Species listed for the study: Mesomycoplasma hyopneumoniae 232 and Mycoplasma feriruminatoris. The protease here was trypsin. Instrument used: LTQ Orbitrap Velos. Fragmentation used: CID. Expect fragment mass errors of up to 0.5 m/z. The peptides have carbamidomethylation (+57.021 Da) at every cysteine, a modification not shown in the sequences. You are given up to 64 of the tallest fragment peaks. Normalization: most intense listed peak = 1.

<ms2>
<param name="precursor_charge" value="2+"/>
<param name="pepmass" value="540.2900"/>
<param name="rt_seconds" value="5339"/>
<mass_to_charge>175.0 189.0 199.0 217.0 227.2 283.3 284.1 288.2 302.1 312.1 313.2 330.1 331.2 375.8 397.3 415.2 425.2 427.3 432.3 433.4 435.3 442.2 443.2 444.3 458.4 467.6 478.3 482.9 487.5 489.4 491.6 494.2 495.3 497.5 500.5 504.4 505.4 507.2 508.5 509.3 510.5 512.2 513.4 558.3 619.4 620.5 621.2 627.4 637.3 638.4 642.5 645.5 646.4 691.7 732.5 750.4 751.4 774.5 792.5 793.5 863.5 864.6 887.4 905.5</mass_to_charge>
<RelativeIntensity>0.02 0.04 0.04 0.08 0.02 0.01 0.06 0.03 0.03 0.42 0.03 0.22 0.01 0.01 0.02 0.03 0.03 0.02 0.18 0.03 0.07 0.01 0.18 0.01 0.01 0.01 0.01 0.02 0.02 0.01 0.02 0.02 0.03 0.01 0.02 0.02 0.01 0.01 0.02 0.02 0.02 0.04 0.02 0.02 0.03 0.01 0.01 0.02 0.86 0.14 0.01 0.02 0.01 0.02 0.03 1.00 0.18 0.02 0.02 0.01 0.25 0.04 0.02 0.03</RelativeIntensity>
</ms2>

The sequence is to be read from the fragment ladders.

At charge 2+, a precursor m/z of 540.2900 gives a neutral mass of 1078.565 Da.

y ladder, read from the C-terminal end, beginning with water plus a proton (19.018):
y1 175.0: +156.0 = R
y2 288.2: +113.2 = L/I
y3 435.3: +147.1 = F
y5 637.3: +202.0 = a gap, perhaps A + M, or D + S, or T + T
y6 750.4: +113.1 = L/I
y7 863.5: +113.1 = L/I
MH+ minus the last y ion: 216.1 = a gap, perhaps D + T, or E + S

b ladder, read from the N-terminal end, beginning with a proton (1.007):
b2 217.0: +216.0 = a gap, perhaps D + T, or E + S
b3 330.1: +113.1 = L/I
b4 443.2: +113.1 = L/I
b5 558.3: +115.1 = D
b? 905.5: +347.2 = a stretch of undetermined residues
Mass difference, last b ion to MH+ minus H2O: 156.1 = R

Joining the ladders at b 558.3 and y 435.3: 87.0 = S

Sequence with mass gaps: {216.0}LLDSFLR. Leu and Ile weigh the same, so both are written L.

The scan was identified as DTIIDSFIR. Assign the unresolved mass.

DT weighs 216.075, for the gap of 216.0.
Peptide mass: 1078.566 Da (calculated).

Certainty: 0.99
Interpreted peaks:
175.0	y1
189.0	a2
199.0	b2-18
217.0	b2
288.2	y2
302.1	a3
312.1	b3-18
330.1	b3
415.2	a4
425.2	b4-18
432.3	y7^2+
435.3	y3
443.2	b4
444.3	b4 M+1
482.9	y8^2+
504.4	y4-18
558.3	b5
619.4	y5-18
637.3	y5
638.4	y5 M+1
732.5	y6-18
750.4	y6
751.4	y6 M+1
863.5	y7
864.6	y7 M+1
887.4	b8-18
905.5	b8